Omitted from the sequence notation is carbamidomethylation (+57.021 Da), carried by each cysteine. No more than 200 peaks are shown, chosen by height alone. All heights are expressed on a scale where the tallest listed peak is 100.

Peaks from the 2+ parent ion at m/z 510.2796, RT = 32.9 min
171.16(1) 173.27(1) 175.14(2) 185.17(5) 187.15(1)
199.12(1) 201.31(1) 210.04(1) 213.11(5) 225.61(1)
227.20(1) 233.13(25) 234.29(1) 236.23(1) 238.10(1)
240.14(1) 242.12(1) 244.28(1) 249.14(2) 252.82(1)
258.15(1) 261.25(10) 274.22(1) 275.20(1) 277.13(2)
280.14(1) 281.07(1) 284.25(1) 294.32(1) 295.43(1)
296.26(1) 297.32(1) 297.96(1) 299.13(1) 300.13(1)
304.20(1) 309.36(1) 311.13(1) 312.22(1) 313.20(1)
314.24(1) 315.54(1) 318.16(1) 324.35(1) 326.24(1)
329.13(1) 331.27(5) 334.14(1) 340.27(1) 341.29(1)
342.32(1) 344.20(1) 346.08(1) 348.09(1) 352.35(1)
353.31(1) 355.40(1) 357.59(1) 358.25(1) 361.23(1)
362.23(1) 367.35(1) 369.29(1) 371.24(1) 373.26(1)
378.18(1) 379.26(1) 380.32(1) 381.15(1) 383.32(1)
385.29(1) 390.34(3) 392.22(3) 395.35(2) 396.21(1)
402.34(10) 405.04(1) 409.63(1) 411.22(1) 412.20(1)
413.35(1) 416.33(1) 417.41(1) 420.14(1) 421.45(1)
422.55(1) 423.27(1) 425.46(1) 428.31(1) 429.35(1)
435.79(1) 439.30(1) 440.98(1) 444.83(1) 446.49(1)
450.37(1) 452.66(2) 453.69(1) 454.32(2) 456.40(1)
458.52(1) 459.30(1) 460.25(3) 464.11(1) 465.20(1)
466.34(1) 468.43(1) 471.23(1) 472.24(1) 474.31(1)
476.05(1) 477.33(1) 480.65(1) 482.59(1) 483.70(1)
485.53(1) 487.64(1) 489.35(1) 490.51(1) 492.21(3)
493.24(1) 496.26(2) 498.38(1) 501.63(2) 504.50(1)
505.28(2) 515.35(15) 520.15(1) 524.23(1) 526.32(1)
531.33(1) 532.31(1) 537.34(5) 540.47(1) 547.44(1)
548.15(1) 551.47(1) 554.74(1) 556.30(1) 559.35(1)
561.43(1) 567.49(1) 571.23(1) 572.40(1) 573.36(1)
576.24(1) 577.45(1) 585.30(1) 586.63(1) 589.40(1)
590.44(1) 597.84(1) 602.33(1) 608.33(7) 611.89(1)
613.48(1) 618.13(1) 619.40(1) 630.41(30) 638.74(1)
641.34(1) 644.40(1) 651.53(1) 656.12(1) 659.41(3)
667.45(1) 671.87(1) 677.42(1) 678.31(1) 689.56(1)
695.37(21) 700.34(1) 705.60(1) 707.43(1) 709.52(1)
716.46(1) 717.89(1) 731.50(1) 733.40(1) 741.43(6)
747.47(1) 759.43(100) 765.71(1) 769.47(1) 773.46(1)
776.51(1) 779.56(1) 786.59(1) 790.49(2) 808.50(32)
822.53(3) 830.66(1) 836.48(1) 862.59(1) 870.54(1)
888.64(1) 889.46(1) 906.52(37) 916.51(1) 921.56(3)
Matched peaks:
m/z 759.43: y7
m/z 906.52: y8
m/z 630.41: y6
m/z 233.13: a2
m/z 515.35: y5
m/z 261.25: b2
m/z 402.34: y4
m/z 741.43: y7-H2O
m/z 331.27: y3
m/z 390.34: b3
m/z 175.14: y1
m/z 505.28: b4
Best match: LFEDLAGVR
Chance of being right: 0.99
Modifications: none | Theoretical neutral mass: 1018.5447 Da | Precursor mass error: -0.1 ppm | Bond coverage: 7 of 8 | Measured neutral mass: 1018.545 Da | Order not shown by the fragments: G7-V8

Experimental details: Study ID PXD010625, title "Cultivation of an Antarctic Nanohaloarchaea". Experimental condition: run type: fraction series; organism: Candidatus Nanohaloarchaeum antarcticus with Halorubrum lacusprofundi (enrichment co-culture); material: cells (whole cell protein extract); extract: SDS-PAGE gel slice, in-gel trypsin digest; fraction: gel slice 175-315 kDa. Proteolytic enzyme: trypsin. Acquisition was done on Orbitrap Fusion Lumos. Fragment m/z values are accurate only to about 0.5.